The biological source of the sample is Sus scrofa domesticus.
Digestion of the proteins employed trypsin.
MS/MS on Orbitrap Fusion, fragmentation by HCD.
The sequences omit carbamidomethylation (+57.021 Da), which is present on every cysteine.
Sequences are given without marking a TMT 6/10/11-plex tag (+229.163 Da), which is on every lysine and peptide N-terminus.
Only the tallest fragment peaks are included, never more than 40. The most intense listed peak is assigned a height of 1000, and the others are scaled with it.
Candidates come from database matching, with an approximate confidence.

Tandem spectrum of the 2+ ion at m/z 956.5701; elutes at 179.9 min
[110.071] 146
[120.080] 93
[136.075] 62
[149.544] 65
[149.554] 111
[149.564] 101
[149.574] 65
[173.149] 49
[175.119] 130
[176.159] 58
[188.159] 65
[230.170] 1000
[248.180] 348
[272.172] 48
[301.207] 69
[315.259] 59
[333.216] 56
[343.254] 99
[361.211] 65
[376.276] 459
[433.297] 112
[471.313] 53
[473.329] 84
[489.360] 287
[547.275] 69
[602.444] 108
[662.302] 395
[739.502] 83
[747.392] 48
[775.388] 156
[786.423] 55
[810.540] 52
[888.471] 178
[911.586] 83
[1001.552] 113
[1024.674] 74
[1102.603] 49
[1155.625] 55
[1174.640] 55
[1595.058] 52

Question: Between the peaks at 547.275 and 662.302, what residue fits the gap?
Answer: Gap: 115.027 | Match: aspartate (D) | Residue mass: 115.027

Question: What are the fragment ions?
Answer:
y1 +K	376.28
y2 +L	489.36
y3 +I	602.44
y4 +H	739.50
y5 +A	810.54
y6 +T	911.59
y7 +I	1024.67
b1 +M	361.21
b3 +GE	547.28
b4 +D	662.30
b5 +I	775.39
b6 +L	888.47
b7 +I	1001.55
b8 +T	1102.60
b9-H2O	1155.63
a1	333.22
a5	747.39
H immonium	110.07
whole tag	230.17

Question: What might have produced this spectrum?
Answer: MGEDILITAHILK (secure)

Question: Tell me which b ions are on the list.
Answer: b1, b3, b4, b5, b6, b7 and b8.

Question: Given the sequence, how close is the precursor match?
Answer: Compared with the calculated m/z (956.5707), the error amounts to -0.7 ppm.

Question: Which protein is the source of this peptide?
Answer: Acyl-coenzyme A thioesterase 13 (ACOT13, A0A8D2BPI2), residues 96 to 108.

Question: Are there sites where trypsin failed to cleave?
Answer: No missed sites.